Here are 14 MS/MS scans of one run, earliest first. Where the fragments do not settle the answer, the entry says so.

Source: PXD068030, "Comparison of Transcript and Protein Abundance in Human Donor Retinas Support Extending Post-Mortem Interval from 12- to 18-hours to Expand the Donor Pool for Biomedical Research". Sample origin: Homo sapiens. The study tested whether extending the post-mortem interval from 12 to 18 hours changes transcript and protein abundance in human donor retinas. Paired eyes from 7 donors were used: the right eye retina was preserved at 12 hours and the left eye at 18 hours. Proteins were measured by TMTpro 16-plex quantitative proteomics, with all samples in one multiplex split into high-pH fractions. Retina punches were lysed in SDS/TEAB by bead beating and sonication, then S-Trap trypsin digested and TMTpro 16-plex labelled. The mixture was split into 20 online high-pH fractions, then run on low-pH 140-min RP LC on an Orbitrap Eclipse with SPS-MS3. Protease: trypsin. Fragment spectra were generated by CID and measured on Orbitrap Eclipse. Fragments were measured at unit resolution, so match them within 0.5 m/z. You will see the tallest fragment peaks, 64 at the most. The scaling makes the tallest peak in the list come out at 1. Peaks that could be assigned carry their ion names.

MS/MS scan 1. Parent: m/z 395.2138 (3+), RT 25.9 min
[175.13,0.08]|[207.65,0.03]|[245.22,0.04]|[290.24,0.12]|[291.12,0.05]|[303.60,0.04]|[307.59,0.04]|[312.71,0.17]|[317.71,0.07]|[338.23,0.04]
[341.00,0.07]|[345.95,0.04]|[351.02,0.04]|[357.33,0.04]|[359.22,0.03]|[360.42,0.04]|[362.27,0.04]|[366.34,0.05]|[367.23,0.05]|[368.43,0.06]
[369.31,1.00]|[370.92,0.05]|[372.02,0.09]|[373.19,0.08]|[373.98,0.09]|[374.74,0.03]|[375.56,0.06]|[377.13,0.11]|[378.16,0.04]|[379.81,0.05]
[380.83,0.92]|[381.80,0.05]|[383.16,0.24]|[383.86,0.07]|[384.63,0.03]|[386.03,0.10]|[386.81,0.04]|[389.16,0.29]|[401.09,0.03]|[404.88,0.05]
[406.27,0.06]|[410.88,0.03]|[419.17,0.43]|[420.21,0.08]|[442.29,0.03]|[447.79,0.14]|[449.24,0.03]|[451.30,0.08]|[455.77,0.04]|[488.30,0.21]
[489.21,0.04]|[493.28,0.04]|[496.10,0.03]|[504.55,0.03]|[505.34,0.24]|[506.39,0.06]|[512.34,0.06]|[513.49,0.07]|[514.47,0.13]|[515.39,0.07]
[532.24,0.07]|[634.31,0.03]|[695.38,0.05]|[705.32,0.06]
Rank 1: no peptide assigned

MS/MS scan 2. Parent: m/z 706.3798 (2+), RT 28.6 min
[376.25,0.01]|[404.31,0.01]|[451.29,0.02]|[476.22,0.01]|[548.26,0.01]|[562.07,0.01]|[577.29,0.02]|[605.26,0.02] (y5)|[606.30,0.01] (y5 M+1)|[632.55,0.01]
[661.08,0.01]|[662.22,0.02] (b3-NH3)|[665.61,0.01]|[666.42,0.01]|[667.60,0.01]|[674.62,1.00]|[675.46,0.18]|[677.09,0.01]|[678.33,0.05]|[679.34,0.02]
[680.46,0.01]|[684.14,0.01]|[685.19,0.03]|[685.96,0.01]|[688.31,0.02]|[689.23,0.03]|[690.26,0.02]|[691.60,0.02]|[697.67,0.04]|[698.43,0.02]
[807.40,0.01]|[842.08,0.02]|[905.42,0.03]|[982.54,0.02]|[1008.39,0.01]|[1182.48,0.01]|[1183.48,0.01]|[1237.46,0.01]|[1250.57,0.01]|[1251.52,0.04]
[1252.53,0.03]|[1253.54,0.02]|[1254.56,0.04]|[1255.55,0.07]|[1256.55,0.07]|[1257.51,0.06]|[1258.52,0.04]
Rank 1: [TMTpro]-VQM[Oxidation]QELSTR (prob. 0.55); alternatively none of these (prob. 0.45)

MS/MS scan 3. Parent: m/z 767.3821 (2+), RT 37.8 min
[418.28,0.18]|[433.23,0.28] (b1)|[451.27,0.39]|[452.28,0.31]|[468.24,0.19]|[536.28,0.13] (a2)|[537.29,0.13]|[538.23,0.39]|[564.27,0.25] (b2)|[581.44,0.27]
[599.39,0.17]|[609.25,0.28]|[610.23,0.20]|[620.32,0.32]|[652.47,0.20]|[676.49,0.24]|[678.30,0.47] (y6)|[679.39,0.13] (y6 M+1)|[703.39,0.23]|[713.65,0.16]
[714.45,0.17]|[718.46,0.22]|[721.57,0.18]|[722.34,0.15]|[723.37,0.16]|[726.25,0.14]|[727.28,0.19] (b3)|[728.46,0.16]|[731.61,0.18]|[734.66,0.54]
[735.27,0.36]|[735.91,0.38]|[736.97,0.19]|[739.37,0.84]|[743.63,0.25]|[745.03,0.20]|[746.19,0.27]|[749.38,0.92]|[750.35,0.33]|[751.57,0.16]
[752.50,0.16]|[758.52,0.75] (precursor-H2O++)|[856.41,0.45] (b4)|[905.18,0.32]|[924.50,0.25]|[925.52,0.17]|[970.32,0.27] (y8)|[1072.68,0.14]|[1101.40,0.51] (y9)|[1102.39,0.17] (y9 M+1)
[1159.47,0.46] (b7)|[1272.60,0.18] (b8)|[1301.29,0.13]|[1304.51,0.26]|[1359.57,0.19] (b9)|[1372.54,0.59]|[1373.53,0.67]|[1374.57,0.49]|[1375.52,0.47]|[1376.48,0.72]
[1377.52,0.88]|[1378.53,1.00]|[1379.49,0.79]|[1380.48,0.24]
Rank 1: [TMTpro]-QMYESSELSR (prob. 0.99)

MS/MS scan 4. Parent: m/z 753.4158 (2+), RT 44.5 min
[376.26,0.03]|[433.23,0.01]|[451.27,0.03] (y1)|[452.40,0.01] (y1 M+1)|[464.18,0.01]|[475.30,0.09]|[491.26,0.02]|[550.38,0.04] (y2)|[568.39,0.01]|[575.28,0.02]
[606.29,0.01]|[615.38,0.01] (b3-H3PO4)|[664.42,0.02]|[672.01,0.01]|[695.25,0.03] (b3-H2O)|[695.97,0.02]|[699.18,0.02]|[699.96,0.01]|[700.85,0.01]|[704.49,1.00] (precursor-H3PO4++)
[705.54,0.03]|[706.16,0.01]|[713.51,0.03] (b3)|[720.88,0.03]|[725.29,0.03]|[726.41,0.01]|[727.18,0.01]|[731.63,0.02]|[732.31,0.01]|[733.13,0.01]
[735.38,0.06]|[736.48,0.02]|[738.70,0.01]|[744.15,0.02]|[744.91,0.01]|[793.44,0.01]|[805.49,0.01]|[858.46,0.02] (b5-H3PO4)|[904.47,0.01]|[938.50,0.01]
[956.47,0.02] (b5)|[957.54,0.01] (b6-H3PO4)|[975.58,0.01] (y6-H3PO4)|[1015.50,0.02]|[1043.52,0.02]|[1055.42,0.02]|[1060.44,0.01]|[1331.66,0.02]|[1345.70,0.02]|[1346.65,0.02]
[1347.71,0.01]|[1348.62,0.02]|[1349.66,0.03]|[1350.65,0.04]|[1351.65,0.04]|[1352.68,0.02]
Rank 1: [TMTpro]-QIS[Phospho]QDVK[TMTpro] (prob. 0.45); alternatively none of these (prob. 0.55)

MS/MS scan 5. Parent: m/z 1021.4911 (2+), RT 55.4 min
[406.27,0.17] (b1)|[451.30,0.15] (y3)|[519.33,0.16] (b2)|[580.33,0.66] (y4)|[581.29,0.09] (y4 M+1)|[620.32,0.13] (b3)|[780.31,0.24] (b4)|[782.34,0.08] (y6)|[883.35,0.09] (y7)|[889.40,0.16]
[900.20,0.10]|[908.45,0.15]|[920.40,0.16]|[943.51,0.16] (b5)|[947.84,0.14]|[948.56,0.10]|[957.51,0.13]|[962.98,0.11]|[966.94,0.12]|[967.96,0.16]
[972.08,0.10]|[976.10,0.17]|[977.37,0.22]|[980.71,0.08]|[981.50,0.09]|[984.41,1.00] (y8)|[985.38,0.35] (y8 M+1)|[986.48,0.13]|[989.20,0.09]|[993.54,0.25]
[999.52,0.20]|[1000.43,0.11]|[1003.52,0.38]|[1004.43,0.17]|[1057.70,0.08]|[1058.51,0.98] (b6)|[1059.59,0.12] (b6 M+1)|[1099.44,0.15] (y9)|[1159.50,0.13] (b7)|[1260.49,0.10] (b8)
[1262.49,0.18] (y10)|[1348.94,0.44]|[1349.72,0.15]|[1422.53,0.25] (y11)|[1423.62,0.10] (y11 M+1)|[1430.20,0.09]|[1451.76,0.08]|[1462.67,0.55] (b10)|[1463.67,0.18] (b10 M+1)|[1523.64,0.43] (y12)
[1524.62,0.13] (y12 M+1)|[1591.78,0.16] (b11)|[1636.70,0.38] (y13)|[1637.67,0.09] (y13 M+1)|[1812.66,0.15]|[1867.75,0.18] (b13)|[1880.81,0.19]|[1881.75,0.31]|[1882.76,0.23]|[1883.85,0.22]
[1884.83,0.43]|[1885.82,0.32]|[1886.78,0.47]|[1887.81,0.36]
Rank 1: [TMTpro]-TITC[Carbamidomethyl]YDTTSDEYLR (prob. 0.99)

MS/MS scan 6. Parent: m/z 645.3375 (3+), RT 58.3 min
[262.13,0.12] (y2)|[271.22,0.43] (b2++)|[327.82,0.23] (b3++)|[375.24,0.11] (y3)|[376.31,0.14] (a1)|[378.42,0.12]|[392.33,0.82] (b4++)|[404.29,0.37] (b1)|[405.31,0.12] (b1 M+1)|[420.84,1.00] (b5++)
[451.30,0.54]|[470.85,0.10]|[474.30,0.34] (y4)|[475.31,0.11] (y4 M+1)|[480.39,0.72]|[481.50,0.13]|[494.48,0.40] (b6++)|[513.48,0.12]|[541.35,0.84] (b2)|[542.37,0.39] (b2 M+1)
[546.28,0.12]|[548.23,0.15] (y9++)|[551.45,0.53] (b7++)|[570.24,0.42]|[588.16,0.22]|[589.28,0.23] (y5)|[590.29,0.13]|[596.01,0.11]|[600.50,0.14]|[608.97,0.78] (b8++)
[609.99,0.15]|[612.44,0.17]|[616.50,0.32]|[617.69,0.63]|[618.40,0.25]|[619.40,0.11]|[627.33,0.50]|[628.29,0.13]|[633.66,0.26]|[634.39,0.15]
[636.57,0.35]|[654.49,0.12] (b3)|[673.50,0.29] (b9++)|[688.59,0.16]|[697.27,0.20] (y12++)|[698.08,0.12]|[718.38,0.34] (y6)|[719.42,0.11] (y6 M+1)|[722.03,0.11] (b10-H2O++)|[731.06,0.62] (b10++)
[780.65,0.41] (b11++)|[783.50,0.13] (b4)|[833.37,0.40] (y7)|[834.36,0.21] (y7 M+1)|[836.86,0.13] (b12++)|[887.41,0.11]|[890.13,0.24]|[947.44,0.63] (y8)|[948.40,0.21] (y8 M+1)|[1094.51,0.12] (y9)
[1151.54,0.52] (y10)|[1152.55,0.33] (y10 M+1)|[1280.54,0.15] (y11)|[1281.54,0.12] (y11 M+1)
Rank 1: [TMTpro]-VHLEGFNDEDVISR (prob. 0.99)

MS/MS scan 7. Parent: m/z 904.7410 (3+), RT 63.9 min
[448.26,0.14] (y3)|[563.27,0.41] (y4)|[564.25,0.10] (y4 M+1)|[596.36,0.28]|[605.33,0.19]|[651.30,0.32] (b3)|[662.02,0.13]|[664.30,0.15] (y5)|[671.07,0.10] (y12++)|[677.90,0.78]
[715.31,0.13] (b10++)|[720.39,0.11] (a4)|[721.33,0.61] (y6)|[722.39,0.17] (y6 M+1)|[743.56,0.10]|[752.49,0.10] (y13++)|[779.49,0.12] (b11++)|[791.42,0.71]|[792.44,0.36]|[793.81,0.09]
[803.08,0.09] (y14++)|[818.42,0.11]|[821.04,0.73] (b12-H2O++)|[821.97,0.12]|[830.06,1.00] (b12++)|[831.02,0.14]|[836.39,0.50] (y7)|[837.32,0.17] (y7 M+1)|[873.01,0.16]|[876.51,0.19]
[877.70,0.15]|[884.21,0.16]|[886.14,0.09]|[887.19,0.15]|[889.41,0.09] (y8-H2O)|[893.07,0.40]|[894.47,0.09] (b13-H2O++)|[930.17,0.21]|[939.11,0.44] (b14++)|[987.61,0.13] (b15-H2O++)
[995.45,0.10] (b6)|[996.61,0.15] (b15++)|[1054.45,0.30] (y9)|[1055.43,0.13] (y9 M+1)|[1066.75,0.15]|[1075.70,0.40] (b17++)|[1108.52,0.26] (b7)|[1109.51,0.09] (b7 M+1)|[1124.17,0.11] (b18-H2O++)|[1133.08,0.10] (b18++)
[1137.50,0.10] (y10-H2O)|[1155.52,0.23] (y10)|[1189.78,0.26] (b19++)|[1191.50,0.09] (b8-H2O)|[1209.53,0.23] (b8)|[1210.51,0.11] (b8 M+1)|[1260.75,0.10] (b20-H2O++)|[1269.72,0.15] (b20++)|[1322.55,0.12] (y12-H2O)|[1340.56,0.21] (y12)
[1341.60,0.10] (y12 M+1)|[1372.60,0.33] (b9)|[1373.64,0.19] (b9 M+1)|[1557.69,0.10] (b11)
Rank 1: [TMTpro]-GC[Carbamidomethyl]EPSC[Carbamidomethyl]LTYGQTFADGTDLC[Carbamidomethyl]R (prob. 0.99)

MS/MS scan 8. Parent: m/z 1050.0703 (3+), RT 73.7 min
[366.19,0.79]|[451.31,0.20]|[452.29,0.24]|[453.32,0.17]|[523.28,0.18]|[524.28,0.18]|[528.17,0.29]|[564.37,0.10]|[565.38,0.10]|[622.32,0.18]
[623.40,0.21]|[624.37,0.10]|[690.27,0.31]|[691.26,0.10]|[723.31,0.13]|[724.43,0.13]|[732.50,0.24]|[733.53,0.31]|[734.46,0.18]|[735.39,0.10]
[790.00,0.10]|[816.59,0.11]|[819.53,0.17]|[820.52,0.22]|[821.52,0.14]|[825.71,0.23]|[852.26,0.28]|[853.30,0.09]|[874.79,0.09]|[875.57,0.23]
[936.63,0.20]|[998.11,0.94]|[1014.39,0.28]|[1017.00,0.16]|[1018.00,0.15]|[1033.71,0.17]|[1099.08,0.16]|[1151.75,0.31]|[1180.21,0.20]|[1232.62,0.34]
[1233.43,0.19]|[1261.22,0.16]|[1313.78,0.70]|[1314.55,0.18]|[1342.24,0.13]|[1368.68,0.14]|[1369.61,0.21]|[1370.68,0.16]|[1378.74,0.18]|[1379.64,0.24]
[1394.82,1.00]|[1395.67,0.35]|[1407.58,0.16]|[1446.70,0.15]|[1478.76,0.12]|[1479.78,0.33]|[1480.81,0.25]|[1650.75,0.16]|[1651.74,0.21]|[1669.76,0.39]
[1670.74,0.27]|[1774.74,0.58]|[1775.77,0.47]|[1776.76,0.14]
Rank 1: none found

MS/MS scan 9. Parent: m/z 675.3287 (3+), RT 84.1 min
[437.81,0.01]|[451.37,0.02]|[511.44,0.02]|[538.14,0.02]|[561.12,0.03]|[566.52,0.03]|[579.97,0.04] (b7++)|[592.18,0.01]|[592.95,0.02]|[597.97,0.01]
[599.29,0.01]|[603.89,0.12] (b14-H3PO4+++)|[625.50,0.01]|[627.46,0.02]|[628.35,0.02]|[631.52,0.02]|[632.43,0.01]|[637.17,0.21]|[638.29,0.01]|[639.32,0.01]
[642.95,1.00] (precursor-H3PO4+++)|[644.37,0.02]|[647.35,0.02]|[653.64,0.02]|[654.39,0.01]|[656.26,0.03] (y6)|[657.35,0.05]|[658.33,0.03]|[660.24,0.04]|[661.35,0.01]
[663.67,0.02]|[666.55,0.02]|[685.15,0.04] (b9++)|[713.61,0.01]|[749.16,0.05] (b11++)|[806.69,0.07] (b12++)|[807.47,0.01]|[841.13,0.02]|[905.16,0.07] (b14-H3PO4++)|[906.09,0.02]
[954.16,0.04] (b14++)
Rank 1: [TMTpro]-TPEELFHPLGADS[Phospho]QV (prob. 0.95)

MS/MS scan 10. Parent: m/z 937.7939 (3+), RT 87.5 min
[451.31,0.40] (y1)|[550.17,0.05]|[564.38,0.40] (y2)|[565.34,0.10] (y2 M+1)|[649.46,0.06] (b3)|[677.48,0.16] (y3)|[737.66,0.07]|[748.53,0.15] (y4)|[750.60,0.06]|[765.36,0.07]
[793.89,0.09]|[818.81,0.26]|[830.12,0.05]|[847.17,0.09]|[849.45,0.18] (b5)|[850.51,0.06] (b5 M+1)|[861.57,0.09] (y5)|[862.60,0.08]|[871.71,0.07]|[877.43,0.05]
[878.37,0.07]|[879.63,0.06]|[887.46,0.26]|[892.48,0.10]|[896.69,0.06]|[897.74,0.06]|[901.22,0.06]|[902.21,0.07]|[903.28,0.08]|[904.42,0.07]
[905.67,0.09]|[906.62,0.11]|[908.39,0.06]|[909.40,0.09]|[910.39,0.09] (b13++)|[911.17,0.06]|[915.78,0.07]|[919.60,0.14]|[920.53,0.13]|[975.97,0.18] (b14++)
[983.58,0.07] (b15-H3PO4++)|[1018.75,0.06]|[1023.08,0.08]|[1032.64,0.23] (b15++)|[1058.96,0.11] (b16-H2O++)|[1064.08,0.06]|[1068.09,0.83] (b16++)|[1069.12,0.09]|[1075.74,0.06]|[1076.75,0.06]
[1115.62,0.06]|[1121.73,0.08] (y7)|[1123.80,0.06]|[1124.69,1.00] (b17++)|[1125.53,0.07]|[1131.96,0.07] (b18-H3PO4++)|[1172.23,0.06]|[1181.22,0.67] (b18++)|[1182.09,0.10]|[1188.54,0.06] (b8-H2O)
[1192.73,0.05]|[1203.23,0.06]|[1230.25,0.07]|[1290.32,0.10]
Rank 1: [TMTpro]-QSETVDQNS[Phospho]DSDEMLAILK[TMTpro] (prob. 0.50); alternatively [TMTpro]-QSETVDQNSDS[Phospho]DEMLAILK[TMTpro] (prob. 0.40)

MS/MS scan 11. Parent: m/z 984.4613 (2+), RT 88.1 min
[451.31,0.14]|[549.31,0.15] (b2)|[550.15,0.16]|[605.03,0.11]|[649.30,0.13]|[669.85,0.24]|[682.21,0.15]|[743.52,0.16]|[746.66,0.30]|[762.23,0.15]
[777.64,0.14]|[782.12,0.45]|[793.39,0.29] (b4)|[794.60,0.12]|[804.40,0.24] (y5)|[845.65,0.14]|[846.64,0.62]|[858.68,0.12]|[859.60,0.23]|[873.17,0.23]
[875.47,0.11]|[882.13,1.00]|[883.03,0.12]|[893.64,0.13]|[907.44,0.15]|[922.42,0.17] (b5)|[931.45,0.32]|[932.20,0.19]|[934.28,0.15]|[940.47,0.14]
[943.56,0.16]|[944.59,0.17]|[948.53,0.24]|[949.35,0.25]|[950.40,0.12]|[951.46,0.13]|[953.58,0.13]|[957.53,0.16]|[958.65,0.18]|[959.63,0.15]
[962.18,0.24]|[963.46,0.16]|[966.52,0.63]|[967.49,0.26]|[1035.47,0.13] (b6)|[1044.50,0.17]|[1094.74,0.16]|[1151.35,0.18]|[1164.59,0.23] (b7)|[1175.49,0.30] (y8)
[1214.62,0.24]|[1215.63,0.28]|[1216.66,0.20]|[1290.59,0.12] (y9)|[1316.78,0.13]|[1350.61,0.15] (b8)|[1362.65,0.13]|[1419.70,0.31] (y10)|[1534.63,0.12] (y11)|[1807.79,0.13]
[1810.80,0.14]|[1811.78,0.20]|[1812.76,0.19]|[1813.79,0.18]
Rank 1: [TMTpro]-EDEDEIEWWWAR (prob. 0.90)

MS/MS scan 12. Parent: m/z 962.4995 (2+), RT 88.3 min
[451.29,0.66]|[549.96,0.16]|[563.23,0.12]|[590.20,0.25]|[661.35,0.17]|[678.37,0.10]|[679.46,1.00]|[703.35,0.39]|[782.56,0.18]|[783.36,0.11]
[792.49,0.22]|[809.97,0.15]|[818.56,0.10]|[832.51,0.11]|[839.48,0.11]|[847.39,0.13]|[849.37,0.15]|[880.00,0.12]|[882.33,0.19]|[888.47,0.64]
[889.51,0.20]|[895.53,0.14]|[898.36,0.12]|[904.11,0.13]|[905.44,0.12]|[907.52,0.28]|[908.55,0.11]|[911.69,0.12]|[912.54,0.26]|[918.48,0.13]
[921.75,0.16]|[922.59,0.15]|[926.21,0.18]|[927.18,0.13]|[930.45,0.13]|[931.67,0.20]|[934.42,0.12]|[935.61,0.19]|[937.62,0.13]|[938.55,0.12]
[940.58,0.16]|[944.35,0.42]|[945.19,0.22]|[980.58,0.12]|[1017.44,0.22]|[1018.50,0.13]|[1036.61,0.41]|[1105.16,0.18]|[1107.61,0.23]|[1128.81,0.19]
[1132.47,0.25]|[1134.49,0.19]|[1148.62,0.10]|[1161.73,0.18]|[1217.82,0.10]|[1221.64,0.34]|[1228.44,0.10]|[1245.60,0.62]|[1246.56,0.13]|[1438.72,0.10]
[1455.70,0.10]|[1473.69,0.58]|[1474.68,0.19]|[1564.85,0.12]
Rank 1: not identified

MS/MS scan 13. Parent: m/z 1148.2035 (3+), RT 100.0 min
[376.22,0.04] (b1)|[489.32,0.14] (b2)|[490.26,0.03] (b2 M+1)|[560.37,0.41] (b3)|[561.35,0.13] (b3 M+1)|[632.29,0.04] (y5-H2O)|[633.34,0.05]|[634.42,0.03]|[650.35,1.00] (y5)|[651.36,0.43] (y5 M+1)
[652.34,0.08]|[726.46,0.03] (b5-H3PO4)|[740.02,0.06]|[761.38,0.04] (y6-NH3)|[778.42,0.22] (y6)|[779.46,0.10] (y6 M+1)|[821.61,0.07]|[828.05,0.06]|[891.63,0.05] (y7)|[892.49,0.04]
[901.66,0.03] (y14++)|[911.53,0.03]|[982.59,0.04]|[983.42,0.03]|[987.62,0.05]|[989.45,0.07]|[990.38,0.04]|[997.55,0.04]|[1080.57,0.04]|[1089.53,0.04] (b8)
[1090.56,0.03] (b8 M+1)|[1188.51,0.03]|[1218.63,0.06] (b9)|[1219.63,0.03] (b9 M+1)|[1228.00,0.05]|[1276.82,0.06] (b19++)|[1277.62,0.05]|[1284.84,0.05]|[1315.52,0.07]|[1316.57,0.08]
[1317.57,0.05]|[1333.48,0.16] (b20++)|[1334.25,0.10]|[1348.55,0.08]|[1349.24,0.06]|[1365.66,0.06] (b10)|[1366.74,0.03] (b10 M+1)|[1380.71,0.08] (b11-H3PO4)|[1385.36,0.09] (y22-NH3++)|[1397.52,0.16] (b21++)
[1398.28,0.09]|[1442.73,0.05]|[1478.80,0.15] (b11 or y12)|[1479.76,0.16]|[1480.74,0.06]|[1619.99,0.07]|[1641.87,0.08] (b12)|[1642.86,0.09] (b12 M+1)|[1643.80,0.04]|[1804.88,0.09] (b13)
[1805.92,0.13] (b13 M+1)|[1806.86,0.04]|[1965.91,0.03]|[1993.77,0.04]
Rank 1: [TMTpro]-ALAPS[Phospho]PPAEFIYYC[Carbamidomethyl]VDEDELQPYTNR (prob. 0.99)

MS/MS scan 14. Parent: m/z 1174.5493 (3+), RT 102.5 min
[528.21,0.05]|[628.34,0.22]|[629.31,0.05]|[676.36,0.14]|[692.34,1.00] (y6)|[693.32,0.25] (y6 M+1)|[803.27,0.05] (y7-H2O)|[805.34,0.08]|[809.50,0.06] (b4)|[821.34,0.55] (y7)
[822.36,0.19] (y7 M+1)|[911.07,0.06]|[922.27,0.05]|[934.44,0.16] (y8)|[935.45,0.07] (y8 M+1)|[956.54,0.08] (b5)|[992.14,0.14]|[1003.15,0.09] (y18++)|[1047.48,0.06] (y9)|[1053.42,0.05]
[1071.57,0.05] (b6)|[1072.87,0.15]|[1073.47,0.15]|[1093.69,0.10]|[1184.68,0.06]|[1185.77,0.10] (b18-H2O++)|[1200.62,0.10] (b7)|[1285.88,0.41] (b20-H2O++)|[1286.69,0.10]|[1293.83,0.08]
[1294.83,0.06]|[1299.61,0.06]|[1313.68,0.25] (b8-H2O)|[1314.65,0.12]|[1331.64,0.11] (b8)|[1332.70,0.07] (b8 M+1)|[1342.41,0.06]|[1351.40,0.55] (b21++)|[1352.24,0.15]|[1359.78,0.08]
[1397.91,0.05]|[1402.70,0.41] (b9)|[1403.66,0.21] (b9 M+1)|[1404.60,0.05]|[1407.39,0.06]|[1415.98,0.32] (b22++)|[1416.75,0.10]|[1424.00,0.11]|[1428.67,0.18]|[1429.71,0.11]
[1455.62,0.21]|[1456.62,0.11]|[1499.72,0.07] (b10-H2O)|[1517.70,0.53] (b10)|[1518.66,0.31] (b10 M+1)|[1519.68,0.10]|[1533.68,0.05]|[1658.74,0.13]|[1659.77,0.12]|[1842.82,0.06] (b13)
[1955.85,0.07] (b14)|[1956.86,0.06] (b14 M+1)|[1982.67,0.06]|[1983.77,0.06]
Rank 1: [TMTpro]-TQQFFDEMADPDLLEESSSLLEPSEM[Oxidation]GR (prob. 0.90)